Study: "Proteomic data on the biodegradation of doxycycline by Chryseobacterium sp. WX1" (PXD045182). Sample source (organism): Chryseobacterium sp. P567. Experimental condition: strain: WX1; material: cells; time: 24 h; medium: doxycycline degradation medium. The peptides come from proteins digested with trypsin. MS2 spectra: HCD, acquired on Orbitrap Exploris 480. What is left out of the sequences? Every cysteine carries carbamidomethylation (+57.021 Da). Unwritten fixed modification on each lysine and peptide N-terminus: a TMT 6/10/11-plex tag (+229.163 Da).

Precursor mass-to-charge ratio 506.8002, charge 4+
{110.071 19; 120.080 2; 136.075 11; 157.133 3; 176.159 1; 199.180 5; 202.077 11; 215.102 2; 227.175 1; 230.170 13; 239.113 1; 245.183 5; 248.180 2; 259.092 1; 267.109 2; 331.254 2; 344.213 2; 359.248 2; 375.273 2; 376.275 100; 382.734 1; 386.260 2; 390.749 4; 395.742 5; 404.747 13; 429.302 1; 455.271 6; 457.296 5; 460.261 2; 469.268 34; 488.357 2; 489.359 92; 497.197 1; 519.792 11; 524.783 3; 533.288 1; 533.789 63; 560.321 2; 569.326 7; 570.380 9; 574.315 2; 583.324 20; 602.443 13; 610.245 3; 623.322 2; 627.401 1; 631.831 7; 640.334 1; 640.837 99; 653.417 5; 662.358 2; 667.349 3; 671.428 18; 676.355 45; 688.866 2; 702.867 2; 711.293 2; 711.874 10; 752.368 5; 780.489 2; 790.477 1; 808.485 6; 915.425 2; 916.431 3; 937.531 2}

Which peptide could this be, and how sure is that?
NILTHEEVDAAIIK
Chance of being right: 99%

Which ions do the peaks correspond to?
| m/z | ion |
|---|---|
| 110.071 | imm. H |
| 199.180 | int(IL-CO) |
| 215.102 | int(VD) |
| 227.175 | int(IL) |
| 230.170 | intact tag |
| 239.113 | int(TH) |
| 245.183 | y2++ |
| 259.092 | int(EE) |
| 267.109 | int(HE) |
| 344.213 | b1+ |
| 359.248 | y1-NH3+ |
| 376.275 | y1+ |
| 395.742 | b5-H2O++ |
| 404.747 | b5++ |
| 429.302 | a2+ |
| 457.296 | b2+ |
| 460.261 | b6-H2O++ |
| 469.268 | b6++ |
| 489.359 | y2+ |
| 497.197 | int(THEE) |
| 524.783 | b7-H2O++ |
| 533.789 | b7++ |
| 570.380 | b3+ |
| 574.315 | b8-H2O++ |
| 583.324 | b8++ |
| 602.443 | y3+ |
| 631.831 | b9-H2O++ |
| 640.837 | b9++ |
| 653.417 | b4-H2O+ |
| 667.349 | b10-H2O++ |
| 671.428 | b4+ |
| 676.355 | b10++ |
| 702.867 | b11-H2O++ |
| 711.874 | b11++ |
| 780.489 | a5+ |
| 790.477 | b5-H2O+ |
| 808.485 | b5+ |
| 937.531 | b6+ |

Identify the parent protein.
Large ribosomal subunit protein bL21 (rplU, A0A1Z3W5W2, Chryseobacterium indologenes), residues 168 to 181.